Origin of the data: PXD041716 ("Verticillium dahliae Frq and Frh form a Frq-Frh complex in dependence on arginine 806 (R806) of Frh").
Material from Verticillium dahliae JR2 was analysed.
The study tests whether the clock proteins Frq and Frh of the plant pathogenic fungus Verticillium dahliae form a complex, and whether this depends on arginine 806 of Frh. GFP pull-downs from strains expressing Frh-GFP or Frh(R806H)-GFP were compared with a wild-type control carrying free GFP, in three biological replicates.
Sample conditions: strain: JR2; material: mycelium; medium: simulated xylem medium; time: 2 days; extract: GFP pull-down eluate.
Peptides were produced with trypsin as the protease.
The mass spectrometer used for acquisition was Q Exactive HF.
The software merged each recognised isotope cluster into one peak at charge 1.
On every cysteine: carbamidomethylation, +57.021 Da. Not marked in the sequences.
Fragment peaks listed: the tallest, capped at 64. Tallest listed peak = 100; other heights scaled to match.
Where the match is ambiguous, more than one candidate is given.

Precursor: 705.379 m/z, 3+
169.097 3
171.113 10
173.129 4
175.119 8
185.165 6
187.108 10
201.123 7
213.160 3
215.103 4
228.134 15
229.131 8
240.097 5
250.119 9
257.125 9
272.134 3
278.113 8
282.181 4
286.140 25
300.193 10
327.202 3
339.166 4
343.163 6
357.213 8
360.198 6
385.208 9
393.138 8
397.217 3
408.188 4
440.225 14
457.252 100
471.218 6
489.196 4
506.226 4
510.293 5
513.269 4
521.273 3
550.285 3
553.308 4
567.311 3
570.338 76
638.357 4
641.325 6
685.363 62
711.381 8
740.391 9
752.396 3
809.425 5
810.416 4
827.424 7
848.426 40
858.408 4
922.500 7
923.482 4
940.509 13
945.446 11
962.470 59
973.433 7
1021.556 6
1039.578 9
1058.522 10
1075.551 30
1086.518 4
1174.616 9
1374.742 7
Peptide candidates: {"GIDVQQVSLVINYDLPANR": 0.99}
Calculated mass: 2113.1168 Da
Matched intensity: 90%
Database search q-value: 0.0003
Protein's organism: Verticillium dahliae
Measured neutral mass: 2113.115 Da
Matched peaks:
169.097 3 PA internal
171.113 10 b2
173.129 4 SL-CO internal
175.119 8 y1
185.165 6 LV-CO internal
187.108 10 VS internal
201.123 7 SL internal
213.160 3 LV internal
215.103 4 DV internal
228.134 15 VQ internal
229.131 8 y4 2+
240.097 5 ?
250.119 9 NY-CO internal
257.125 9 QQ internal
272.134 3 y2-NH3
278.113 8 NY internal
282.181 4 LPA internal
286.140 25 b3
300.193 10 VSL internal
327.202 3 VIN internal
339.166 4 ?
343.163 6 DVQ internal
357.213 8 a4
360.198 6 y3
385.208 9 b4
393.138 8 NYD internal
397.217 3 ?
408.188 4 ?
440.225 14 y4-NH3
457.252 100 y4
471.218 6 DVQQ internal
489.196 4 ?
506.226 4 INYD internal
510.293 5 ?
513.269 4 b5
521.273 3 ?
550.285 3 ?
553.308 4 y5-NH3
567.311 3 ?
570.338 76 y5
638.357 4 ?
641.325 6 b6
685.363 62 y6
711.381 8 ?
740.391 9 b7
752.396 3 ?
809.425 5 ?
810.416 4 ?
827.424 7 b8
848.426 40 y7
858.408 4 ?
922.500 7 b9-H2O
923.482 4 b9-NH3
940.509 13 b9
945.446 11 y8-NH3
962.470 59 y8
973.433 7 ?
1021.556 6 ?
1039.578 9 b10
1058.522 10 y9-NH3
1075.551 30 y9
1086.518 4 ?
1174.616 9 y10
1374.742 7 y12